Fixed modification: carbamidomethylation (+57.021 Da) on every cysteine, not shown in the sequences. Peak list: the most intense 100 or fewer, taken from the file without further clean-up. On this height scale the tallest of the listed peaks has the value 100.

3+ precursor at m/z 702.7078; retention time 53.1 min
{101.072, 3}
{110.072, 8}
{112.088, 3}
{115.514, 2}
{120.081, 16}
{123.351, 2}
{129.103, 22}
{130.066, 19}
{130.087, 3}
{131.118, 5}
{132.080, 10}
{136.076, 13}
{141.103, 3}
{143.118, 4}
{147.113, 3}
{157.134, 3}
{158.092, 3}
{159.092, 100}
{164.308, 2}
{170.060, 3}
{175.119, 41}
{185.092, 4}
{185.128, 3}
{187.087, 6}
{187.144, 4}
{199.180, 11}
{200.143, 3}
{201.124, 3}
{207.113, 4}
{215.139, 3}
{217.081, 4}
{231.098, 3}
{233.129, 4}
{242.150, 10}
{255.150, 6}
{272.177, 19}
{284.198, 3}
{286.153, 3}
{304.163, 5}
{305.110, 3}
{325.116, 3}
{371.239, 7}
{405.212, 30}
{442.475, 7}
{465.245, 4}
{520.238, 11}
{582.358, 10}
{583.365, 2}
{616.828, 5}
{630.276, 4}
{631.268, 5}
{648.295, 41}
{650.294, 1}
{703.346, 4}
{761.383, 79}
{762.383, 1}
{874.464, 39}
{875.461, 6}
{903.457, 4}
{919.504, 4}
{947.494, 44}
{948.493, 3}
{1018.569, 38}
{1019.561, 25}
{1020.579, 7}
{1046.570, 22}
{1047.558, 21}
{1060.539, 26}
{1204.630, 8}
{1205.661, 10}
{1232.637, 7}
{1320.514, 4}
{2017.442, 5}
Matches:
1. ITRPYGTTGVWIIQDTER: 0.99
Modifications: none | Elemental formula: C94H148N26O29 | Monoisotopic mass: 2105.0906 Da | Share of listed intensity explained: 67% | Bonds covered: 11 of 17 | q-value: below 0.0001 | Neutral mass: 2105.102 Da
Annotated peaks: immonium Q at 101.072 | immonium R-NH3 at 112.088 | immonium Y at 136.076 | y1-NH3 at 158.092 | immonium W at 159.092 | y1 at 175.119 | a2 at 187.144 | b2 at 215.139 | internal-DT at 217.081 | internal-TE at 231.098 | internal-IQ at 242.150 | y2-H2O at 286.153 | y2 at 304.163 | b3 at 371.239 | y3 at 405.212 | b9-H2O++ at 465.245 | y4 at 520.238 | b11++ at 616.828 | y5-H2O at 630.276 | y5-NH3 at 631.268 | y5 at 648.295 | y6 at 761.383 | y6 isotope at 762.383 | y7 at 874.464 | y7 isotope at 875.461 | a9 at 919.504 | b9 at 947.494 | b9 isotope at 948.493 | a10 at 1018.569 | b10 at 1046.570 | y8 at 1060.539 | b11 at 1232.637

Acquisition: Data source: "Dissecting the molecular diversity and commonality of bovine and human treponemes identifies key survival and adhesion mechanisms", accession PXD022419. The sample: material: cell pellet. Protease: trypsin. The data come from Q Exactive.